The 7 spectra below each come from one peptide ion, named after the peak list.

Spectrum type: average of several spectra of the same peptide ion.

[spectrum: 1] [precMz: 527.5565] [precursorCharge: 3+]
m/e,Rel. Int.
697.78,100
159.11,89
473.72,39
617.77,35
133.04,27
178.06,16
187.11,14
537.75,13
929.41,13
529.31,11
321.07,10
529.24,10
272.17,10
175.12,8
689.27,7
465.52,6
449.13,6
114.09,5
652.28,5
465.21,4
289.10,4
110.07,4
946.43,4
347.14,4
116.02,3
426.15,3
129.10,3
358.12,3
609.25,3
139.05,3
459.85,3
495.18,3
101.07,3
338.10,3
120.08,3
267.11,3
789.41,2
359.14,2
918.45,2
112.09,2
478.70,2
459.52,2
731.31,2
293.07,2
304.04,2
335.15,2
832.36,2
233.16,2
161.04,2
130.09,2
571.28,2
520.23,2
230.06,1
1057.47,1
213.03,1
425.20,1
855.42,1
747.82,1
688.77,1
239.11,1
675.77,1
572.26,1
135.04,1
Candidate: SVC[+57.0215]C[+57.0215]QPTC[+57.0215]C[+57.0215]RPR
Assignment confidence: 0.99
Other candidates: nothing close
Share of listed intensity explained: 81% | Order not shown by the fragments: S1-V2, T7-R10
Annotation: y1 = 175.12, y2 = 272.17, y6^2+ = 425.20, y7 = 946.43, y7^2+ = 473.72, y8^2+ = 537.75, y9^2+ = 617.77, y10^2+ = 697.78, y10^3+ = 465.52, b2 = 187.11, b3 = 347.14, y4-17 = 571.28, y5-17 = 731.31, y6-17 = 832.36, y7-17 = 929.41, y7-17^2+ = 465.21, y8-17 = 1057.47, y8-17^2+ = 529.24, y9-17^2+ = 609.25, y10-18^2+ = 688.77, y10-17^2+ = 689.27, a2 = 159.11, internal C[+57.0215]Q = 289.10, internal C[+57.0215]C[+57.0215]-28 = 293.07, internal C[+57.0215]C[+57.0215] = 321.07, internal PTC[+57.0215] = 359.14, internal C[+57.0215]C[+57.0215]Q = 449.13, imm(Q) = 101.07, imm(R-17) = 112.09, imm(C(cam)) = 133.04

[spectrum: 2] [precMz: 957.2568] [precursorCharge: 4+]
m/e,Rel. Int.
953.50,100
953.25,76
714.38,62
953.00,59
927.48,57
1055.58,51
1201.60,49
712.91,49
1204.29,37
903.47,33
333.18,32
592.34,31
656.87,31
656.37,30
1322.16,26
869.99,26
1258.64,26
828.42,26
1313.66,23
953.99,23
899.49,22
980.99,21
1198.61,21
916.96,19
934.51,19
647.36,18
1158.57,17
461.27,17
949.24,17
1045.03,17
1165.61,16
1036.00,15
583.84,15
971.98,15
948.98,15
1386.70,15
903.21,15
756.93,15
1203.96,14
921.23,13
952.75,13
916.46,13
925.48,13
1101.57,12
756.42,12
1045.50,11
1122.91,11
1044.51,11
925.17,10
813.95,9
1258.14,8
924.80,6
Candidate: LRSEIDNVKKQISNLQQSISDAEQRGENALKDAK
Assignment confidence: 0.90
Other candidates: nothing close
Share of listed intensity explained: 72% | Order not shown by the fragments: L1-D6, N14-L15, S18-L30, D32-K34
Annotation: y3 = 333.18, y4 = 461.27, y17^2+ = 916.46, y19^2+ = 1044.51, y22^2+ = 1201.60, y23^2+ = 1258.14, y24^2+ = 1322.16, b6 = 714.38, b7 = 828.42, b8 = 927.48, b9 = 1055.58, b10^2+ = 592.34, b11^2+ = 656.37, b12^2+ = 712.91, b13^2+ = 756.42, b15^2+ = 869.99, y18-17^2+ = 971.98, y19-17^2+ = 1036.00, y24-17^2+ = 1313.66, b10-17^2+ = 583.84, b11-18^2+ = 647.36, a8 = 899.49, p-18^4+ = 952.75, p-17^4+ = 953.00, b11^2+ 13C = 656.87, b13^2+ 13C = 756.93, y17^2+ 13C = 916.96, p-17^4+ 13C = 953.25, p-17^4+ 13C2 = 953.50, y19^2+ 13C = 1045.03

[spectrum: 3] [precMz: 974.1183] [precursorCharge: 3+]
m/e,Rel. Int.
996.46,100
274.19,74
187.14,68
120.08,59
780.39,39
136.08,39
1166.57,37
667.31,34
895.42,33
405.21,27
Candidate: TLEDSYDLNSILQDM[+15.9949]GITDIFDETR
Assignment confidence: 0.90
Other candidates: nothing close
Share of listed intensity explained: 86% | Order not shown by the fragments: T1-M15, G16-I17, F21-D22, E23-R25
Annotation: y3 = 405.21, y5 = 667.31, y6 = 780.39, y7 = 895.42, y8 = 996.46, y10 = 1166.57, a2 = 187.14, imm(F) = 120.08, imm(Y) = 136.08

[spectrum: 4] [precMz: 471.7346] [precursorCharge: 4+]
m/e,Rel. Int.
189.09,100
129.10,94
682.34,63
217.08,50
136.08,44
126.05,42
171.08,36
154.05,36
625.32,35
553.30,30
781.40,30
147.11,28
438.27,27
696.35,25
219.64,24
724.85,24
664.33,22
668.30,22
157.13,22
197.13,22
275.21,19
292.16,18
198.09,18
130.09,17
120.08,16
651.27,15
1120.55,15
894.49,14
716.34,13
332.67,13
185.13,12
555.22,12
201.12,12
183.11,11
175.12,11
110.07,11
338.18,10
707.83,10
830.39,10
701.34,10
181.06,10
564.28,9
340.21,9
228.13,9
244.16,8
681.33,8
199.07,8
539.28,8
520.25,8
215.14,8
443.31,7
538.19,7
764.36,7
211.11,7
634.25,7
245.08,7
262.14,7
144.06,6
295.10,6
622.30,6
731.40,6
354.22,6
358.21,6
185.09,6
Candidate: SELRNM[+15.9949]QDLVEDYKK
Assignment confidence: 0.99
Other candidates: nothing close
Share of listed intensity explained: 51% | Order not shown by the fragments: S1-E2, L3-D8
Annotation: y1 = 147.11, y2 = 275.21, y3 = 438.27, y3^2+ = 219.64, y4 = 553.30, y5 = 682.34, y6 = 781.40, y7 = 894.49, b2 = 217.08, y1-18 = 129.10, y1-17 = 130.09, y5-18 = 664.33, y5-18^2+ = 332.67, y9-17 = 1120.55, b2-18 = 199.07, a2 = 189.09, internal ED = 245.08, internal YK = 292.16, imm(Y) = 136.08

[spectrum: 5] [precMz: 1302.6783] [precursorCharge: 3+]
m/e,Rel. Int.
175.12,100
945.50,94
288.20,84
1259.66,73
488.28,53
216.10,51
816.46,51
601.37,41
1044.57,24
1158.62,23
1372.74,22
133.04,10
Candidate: LENTLTESEARYSSQLSQVQRLITNVESQLAEIR
Assignment confidence: 0.90
Other candidates: nothing close
Share of listed intensity explained: 98% | Order not shown by the fragments: L1-L22, S28-Q29, A31-E32
Annotation: y1 = 175.12, y2 = 288.20, y4 = 488.28, y5 = 601.37, y7 = 816.46, y8 = 945.50, y9 = 1044.57, y10 = 1158.62, y11 = 1259.66, y12 = 1372.74, internal NT = 216.10

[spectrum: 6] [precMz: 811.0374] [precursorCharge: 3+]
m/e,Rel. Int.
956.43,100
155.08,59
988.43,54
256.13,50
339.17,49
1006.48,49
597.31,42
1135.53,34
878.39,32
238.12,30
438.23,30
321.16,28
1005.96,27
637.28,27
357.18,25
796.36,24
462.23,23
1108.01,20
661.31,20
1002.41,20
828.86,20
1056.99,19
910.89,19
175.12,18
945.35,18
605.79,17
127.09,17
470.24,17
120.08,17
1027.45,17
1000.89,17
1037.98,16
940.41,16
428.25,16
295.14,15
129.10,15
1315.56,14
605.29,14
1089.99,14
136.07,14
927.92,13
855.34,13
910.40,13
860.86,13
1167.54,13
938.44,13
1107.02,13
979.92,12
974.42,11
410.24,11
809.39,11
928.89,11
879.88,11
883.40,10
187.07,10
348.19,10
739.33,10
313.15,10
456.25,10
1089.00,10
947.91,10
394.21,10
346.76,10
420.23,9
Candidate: PGTTVGVVC[+57.0215]ATDRDEPDTM[+15.9949]HTR
Assignment confidence: 0.99
Other candidates: nothing close
Share of listed intensity explained: 64% | Order not shown by the fragments: G6-V7, C9-D12, R13-D17, T18-T21
Annotation: y1 = 175.12, y5 = 661.31, y10^2+ = 637.28, y14^2+ = 860.86, y15^2+ = 910.40, y17^2+ = 988.43, y18^2+ = 1037.98, y21^2+ = 1167.54, b2 = 155.08, b3 = 256.13, b4 = 357.18, b5 = 456.25, y5-64 = 597.31, y7-64 = 809.39, y8-64 = 938.44, y10-64^2+ = 605.29, y14-64^2+ = 828.86, y15-64^2+ = 878.39, y17-64^2+ = 956.43, y17-17^2+ = 979.92, y18-64^2+ = 1005.96, y21-64^2+ = 1135.53, b3-18 = 238.12, b4-18 = 339.17, b5-18 = 438.23, b18-17^2+ = 927.92, a2 = 127.09, a5 = 428.25, y10-64^2+ 13C = 605.79, y15^2+ 13C = 910.89, y18-64^2+ 13C = 1006.48

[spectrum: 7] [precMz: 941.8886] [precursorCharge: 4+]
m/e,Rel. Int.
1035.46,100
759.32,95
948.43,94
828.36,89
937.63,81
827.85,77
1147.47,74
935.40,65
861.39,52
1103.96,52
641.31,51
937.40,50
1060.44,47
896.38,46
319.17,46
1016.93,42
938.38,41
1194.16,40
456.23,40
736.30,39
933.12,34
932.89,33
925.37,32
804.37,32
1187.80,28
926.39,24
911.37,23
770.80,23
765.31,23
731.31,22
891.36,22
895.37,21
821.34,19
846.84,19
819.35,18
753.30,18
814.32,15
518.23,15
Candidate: GESSGFGHHESSSGQSSSYSQHGSGSGHSSGYGQHGSR
Assignment confidence: 0.90
Other candidates: nothing close
Share of listed intensity explained: 74% | Order not shown by the fragments: G1-E2, S3-H9, E10-Q15, S20-Q21, H22-H28, G33-Q34, G36-R38
Annotation: y3 = 319.17, y4 = 456.23, y6 = 641.31, y7 = 804.37, y8 = 861.39, y9 = 948.43, y10 = 1035.46, y10^2+ = 518.23, y17^2+ = 827.85, y19^2+ = 935.40, y20^2+ = 1016.93, y21^2+ = 1060.44, y22^2+ = 1103.96, y23^2+ = 1147.47, y23^3+ = 765.31, y36^4+ = 895.37, b9 = 896.38, b15^2+ = 736.30, y17-17^2+ = 819.35, y19-18^2+ = 926.39, b16-18^2+ = 770.80, b17-18^2+ = 814.32, p-18^4+ = 937.40, p-17^4+ = 937.63, y17^2+ 13C = 828.36

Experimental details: The sample was prepared from Homo sapiens. Precursors were fragmented using HCD.